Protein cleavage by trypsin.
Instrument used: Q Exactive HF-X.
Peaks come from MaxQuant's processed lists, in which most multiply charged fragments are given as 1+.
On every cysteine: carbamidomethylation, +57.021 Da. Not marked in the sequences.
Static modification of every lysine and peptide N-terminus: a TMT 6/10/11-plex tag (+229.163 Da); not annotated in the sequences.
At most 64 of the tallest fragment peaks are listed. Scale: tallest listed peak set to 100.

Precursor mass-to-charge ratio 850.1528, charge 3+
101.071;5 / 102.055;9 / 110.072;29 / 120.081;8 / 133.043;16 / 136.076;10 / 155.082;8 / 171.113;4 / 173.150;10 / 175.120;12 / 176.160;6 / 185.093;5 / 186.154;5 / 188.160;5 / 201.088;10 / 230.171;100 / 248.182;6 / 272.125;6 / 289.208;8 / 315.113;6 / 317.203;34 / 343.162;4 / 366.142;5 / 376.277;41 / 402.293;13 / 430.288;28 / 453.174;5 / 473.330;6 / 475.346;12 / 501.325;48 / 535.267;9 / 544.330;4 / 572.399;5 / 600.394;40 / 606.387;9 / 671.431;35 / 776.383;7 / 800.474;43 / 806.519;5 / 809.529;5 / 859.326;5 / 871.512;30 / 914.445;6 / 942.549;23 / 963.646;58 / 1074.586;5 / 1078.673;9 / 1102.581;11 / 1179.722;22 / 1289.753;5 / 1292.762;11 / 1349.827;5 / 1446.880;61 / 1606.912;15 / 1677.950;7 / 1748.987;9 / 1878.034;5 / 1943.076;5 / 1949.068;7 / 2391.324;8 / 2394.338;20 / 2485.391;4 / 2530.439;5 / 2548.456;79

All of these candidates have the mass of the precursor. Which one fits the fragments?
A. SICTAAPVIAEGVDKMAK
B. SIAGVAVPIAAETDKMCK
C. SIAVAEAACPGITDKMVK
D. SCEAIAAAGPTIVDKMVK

C, SIAVAEAACPGITDKMVK.

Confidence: almost certain, 99%
Peaks accounted for: 102.055 immonium E, 133.043 immonium C(cam), 155.082 int(PG), 171.113 int(AV), 201.088 int(AE), 230.171 intact tag, 272.125 int(AEA), 289.208 a1, 315.113 int(CPG), 317.203 b1, 343.162 int(AEAA), 376.277 y1, 402.293 a2, 430.288 b2, 473.330 a3, 475.346 y2, 501.325 b3, 572.399 a4, 600.394 b4, 606.387 y3, 671.431 b5, 800.474 b6, 871.512 b7, 942.549 b8, 963.646 y4, 1074.586 a9, 1078.673 y5, 1102.581 b9, 1179.722 y6, 1349.827 y8, 1446.880 y9, 1606.912 y10, 1677.950 y11, 1748.987 y12, 1878.034 y13, 1943.076 b15, 1949.068 y14, 2548.456 precursor